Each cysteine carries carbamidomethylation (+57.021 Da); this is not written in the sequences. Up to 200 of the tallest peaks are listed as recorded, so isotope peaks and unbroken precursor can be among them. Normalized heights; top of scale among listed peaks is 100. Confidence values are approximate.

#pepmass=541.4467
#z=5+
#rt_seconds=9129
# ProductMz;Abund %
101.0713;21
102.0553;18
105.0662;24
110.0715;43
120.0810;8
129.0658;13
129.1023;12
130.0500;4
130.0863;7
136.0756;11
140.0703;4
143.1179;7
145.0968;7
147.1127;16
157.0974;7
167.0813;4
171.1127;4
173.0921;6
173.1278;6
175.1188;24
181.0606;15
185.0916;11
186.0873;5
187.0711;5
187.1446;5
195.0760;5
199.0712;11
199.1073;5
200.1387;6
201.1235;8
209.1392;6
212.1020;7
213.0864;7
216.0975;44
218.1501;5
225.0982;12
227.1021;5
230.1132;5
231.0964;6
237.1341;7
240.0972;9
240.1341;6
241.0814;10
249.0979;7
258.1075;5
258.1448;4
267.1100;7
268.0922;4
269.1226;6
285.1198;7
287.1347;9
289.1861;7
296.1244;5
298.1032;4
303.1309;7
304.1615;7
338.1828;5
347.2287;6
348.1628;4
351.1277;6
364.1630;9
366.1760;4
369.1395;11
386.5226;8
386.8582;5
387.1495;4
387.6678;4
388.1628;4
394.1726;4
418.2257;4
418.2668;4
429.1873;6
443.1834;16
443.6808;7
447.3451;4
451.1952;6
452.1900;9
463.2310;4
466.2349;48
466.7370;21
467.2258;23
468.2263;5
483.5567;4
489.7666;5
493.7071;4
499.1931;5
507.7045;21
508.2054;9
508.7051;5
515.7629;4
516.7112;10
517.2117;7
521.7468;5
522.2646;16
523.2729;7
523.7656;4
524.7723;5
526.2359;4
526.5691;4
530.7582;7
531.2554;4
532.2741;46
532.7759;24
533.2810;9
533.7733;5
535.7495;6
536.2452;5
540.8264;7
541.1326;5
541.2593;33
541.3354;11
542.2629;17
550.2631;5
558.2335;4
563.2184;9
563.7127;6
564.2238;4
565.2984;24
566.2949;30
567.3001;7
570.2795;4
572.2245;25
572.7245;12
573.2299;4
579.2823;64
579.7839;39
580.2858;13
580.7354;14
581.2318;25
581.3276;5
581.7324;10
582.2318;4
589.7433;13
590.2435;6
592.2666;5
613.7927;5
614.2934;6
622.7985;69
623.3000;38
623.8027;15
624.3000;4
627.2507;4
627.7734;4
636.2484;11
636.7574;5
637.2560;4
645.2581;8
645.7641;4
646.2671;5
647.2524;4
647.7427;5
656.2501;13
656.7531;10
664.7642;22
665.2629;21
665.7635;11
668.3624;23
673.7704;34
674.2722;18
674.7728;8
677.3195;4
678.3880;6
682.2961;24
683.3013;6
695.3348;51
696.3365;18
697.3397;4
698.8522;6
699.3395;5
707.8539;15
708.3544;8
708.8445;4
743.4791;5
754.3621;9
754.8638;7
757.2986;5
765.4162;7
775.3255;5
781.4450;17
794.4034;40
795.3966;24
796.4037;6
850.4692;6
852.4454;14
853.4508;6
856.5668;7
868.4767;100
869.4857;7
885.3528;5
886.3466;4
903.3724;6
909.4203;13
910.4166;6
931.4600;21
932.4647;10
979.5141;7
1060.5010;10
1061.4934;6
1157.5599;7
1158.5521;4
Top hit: QEQGHHGQ[Deamidated]EEQGLSPEHVEVYER, probability 60% or QEQ[Deamidated]GHHGQEEQGLSPEHVEVYER, probability 20% or Q[Deamidated]EQGHHGQEEQGLSPEHVEVYER, probability 15%
The doubt is over which residue is modified.
Source protein: Protamine-2 (PRM2, P04554)
Residues: 24-46
Taxon: Homo sapiens
Observed mass: 2702.197 Da
Labelled peaks under the best match: a1 = 101.0713, immonium E = 102.0553, immonium H = 110.0715, immonium Y = 136.0756, internal GL-28 = 143.1179, internal SP-28 = 157.0974, internal SP-18 = 167.0813, internal GL = 171.1127, internal LS-28 = 173.1278, y1 = 175.1188, internal SP = 185.0916, internal QG = 186.0873, internal GQ[Deamidated] = 187.0711, internal PE-28 = 199.1073, internal LS = 201.1235, internal HV-28 = 209.1392, internal PE = 227.1021, a2 = 230.1132, internal HV = 237.1341, b2-18 = 240.0972, internal GLS-18 = 240.1341, b2-17 = 241.0814, internal EH-18 = 249.0979, b2 = 258.1075, internal GLS = 258.1448, internal EH = 267.1100, y2-17 = 287.1347, y2 = 304.1615, internal PEH = 364.1630, internal EHV = 366.1760, b3-17 = 369.1395, y9^3+ = 386.5226, y9^3+ 13C = 386.8582, internal EEQ = 387.1495, b7^2+ = 387.6678, b4 = 443.1834, internal SPEH = 451.1952, b8^2+ = 452.1900, internal PEHV = 463.2310, y7^2+ = 466.2349, y7^2+ 13C = 466.7370, y3 = 467.2258, y3 13C = 468.2263, b9-18^2+ = 507.7045, b9-18^2+ 13C = 508.2054, b9-18^2+ 13C2 = 508.7051, b9^2+ = 516.7112, b9^2+ 13C = 517.2117, y8-18^2+ = 521.7468, y8^2+ = 530.7582, y8^2+ 13C = 531.2554, b5-17 = 563.2184, b5-17 13C = 564.2238, y4 = 566.2949, y4 13C = 567.3001, y9-18^2+ = 570.2795, b10-18^2+ = 572.2245, b10-18^2+ 13C = 572.7245, b10-18^2+ 13C2 = 573.2299, y9^2+ = 579.2823, y9^2+ 13C = 579.7839, y9^2+ 13C2 = 580.2858, b10^2+ = 581.2318, b10^2+ 13C = 581.7324, b10^2+ 13C2 = 582.2318, y10-18^2+ = 613.7927, y10-17^2+ = 614.2934, y10^2+ = 622.7985, y10^2+ 13C = 623.3000, y10^2+ 13C2 = 623.8027, y10^2+ 13C3 = 624.3000, b11-18^2+ = 636.2484, b11^2+ = 645.2581, b11^2+ 13C = 645.7641, b11^2+ 13C2 = 646.2671, b12-18^2+ = 664.7642, b12-18^2+ 13C = 665.2629, b12-18^2+ 13C2 = 665.7635, b12^2+ = 673.7704, b12^2+ 13C = 674.2722, b12^2+ 13C2 = 674.7728, y5-18 = 677.3195, y5 = 695.3348, y5 13C = 696.3365, y5 13C2 = 697.3397, y12-18^2+ = 698.8522, y12-17^2+ = 699.3395, y12^2+ = 707.8539, y12^2+ 13C = 708.3544, b7-17 = 757.2986, y6 = 794.4034, b8-18 = 885.3528, b8 = 903.3724, y7 = 931.4600, y7 13C = 932.4647, y8 = 1060.5010, y9 = 1157.5599

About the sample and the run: The sample was taken from Homo sapiens. Sample conditions: material: ejaculated spermatozoa. Ion dissociation was performed by HCD.